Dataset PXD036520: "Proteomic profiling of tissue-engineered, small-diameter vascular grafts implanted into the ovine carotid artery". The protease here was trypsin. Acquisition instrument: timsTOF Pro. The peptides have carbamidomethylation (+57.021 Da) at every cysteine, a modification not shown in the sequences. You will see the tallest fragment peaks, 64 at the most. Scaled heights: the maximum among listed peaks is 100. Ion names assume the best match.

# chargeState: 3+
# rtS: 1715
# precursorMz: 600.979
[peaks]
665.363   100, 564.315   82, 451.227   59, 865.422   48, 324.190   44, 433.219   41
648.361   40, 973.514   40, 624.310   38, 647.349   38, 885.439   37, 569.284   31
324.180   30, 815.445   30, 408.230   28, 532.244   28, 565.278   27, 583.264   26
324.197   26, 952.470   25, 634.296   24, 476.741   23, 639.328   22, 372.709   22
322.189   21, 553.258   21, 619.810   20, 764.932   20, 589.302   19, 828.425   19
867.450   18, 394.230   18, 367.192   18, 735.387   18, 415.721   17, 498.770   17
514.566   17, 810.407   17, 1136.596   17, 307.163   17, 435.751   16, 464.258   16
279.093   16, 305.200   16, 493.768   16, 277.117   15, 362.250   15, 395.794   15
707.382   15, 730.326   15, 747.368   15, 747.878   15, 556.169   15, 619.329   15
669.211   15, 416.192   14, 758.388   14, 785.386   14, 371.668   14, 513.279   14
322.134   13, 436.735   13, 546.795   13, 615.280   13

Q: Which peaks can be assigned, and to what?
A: 322.189 [y2], 451.227 [y3], 564.315 [y4], 665.363 [y5], 828.425 [y6], 885.439 [y7], 647.349 [b6], 324.180 [b6²⁺], 372.709 [b7²⁺], 815.445 [b8], 408.230 [b8²⁺], 973.514 [b10], 1136.596 [b11], 433.219 [y3-H2O], 810.407 [y6-H2O], 867.450 [y7-H2O], 569.284 [y10-NH3²⁺], 277.117 [int(EF)]

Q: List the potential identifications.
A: LVAHPEPATGYTLEFR
Match confidence: 99%
Not ruled out: none close

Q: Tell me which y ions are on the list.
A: y2, y3, y4, y5, y6 and y7.

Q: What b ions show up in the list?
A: b6, b7, b8, b10 and b11.

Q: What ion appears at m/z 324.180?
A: Identity of m/z 324.180: b6²⁺ - the first 6 residues (LVAHPE), charge 2+.

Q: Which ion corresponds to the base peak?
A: m/z 665.363 is assigned as y5, that is, the last 5 residues (TLEFR), charge 1+.